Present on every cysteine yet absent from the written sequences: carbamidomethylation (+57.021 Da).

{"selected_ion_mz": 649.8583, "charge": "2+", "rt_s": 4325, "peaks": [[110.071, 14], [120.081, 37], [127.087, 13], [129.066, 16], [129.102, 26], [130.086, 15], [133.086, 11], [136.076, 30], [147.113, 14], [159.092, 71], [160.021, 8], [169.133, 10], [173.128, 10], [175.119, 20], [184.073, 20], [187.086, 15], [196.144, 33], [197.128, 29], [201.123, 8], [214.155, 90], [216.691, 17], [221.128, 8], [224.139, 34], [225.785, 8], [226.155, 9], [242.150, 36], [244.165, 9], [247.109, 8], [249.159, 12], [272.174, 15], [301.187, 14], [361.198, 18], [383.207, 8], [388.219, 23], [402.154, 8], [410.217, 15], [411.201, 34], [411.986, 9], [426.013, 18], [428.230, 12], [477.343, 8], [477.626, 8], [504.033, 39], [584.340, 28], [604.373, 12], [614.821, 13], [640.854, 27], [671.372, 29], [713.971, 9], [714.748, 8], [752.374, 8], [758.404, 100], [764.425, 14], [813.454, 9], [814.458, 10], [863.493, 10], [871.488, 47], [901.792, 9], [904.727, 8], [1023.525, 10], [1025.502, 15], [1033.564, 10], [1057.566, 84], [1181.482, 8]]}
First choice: QIWLSSPVSGPK - 99%
Precursor error: -0.8 ppm
Bond coverage: 9 of 11
Protein match: ferroxidase (A0A0F7SHG9)
Location: 147-158
Species: Phaffia rhodozyma
Observed mass: 1297.702 Da
Residues whose order the peaks leave open: Q1-I2, P7-V8
Ion assignments: 758.404 y8; 214.155 a2; 1057.566 y10; 159.092 W immonium; 871.488 y9; 242.150 b2; 411.201 b3-NH3; 224.139 b2-H2O; 197.128 internal PV; 671.372 y7; 584.340 y6; 640.854 precursor-H2O^2+; 129.102 y1-H2O; 388.219 y4; 130.086 y1-NH3; 410.217 b3-H2O; 301.187 y3; 147.113 y1; 428.230 b3; 169.133 internal PV-CO; 173.128 internal LS-CO; 244.165 y2; 226.155 y2-H2O; 201.123 internal LS

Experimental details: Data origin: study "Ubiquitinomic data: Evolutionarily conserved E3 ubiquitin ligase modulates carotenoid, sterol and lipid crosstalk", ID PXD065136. The sample comes from Phaffia rhodozyma. The sample: strain: CBS 6938; material: cells; time: 12 h culture; extract: K-ε-GG ubiquitin remnant peptide enrichment. Protein cleavage by trypsin. Recorded with HCD fragmentation (instrument: Q Exactive HF-X).